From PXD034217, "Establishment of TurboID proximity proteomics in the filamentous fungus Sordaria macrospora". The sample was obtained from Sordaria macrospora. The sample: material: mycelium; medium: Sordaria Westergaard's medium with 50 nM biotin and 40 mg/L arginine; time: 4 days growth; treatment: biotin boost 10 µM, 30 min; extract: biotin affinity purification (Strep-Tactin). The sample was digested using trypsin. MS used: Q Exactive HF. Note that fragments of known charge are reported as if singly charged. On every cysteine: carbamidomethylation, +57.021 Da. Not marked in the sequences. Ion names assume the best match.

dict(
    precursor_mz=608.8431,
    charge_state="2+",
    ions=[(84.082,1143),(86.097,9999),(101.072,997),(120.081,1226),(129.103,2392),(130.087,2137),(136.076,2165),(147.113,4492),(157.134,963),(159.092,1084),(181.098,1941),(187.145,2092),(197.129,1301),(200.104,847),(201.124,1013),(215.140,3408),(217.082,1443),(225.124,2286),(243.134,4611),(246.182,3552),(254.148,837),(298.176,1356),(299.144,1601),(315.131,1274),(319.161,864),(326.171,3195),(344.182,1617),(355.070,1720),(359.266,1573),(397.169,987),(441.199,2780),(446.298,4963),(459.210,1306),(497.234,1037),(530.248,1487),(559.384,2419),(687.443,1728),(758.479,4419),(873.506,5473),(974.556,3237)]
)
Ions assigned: y(1) +K = 147.113; y(2) +V = 246.182; y(3) +I = 359.266; y(4) +S = 446.298; y(5) +I = 559.384; y(6) +Q = 687.443; y(7) +A = 758.479; y(8) +D = 873.506; y(9) +T = 974.556; b(2) +[+27.9949]-TL = 243.134; b(3) +T = 344.182; b(4) +D = 459.210; b(5) +A = 530.248; y(1)-H2O = 129.103; y(1)-NH3 = 130.087; b(2)-H2O = 225.124; b(3)-H2O = 326.171; b(4)-H2O = 441.199; a(2) = 215.140; AQ internal = 200.104; IS internal = 201.124; TD internal = 217.082; DAQ internal = 315.131; immonium K-NH3 = 84.082; immonium L/I = 86.097; immonium Q = 101.072
First choice: [+27.9949]-TLTDAQISIVK (0.90)
Mods: formylation on the N-terminus
Calculated monoisotopic mass: 1215.6711 Da
Explained intensity: 79%
Backbone bonds with an ion: 9 of 10
From protein: nitric oxide dioxygenase (SMACR_05696, A0A8S8ZP45)
Location: 2-12
Organism: Sordaria macrospora
Measured neutral mass: 1215.672 Da
Order not shown by the fragments: T1-L2